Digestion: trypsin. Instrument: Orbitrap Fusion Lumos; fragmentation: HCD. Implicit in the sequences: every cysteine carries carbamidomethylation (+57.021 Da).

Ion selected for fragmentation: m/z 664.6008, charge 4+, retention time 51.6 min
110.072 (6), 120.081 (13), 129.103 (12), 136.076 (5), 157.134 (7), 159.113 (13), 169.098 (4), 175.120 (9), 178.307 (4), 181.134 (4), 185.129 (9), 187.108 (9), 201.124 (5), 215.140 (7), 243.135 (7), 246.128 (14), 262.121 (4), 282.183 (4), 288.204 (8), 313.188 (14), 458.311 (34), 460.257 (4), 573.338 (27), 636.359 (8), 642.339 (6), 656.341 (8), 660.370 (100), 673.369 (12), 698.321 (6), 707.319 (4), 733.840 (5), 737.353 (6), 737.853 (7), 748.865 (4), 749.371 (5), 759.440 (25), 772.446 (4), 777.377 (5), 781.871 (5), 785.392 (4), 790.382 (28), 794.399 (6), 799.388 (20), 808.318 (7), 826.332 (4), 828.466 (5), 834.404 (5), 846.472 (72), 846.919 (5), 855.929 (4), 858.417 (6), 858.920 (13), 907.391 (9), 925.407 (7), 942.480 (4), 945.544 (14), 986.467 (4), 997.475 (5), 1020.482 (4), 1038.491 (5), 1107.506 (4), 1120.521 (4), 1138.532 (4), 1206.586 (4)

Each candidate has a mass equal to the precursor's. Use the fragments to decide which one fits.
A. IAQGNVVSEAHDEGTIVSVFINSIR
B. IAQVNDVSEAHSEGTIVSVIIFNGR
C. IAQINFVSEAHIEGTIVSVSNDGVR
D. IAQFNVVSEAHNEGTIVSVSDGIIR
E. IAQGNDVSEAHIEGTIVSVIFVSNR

Candidate D, IAQFNVVSEAHNEGTIVSVSDGIIR. Match counts for b and y ions: 4 for A, 3 for B, 3 for C, 17 for D and 4 for E.

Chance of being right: 0.99
Peak labels:
immonium H: 110.072
immonium F: 120.081
a2: 157.134
internal VS-28: 159.113
internal VS-18: 169.098
y1: 175.120
b2: 185.129
internal VS: 187.108
internal TI: 215.140
internal FN: 262.121
y2: 288.204
b3: 313.188
y4: 458.311
b4: 460.257
y5: 573.338
b6-17: 656.341
y6: 660.370
b6: 673.369
b14^2: 748.865
b14^2 iso1: 749.371
y7: 759.440
b7: 772.446
b15-18^2: 790.382
b15^2: 799.388
y8-18: 828.466
y8: 846.472
b16-18^2: 846.919
b16^2: 855.929
y18^2: 942.480
y9: 945.544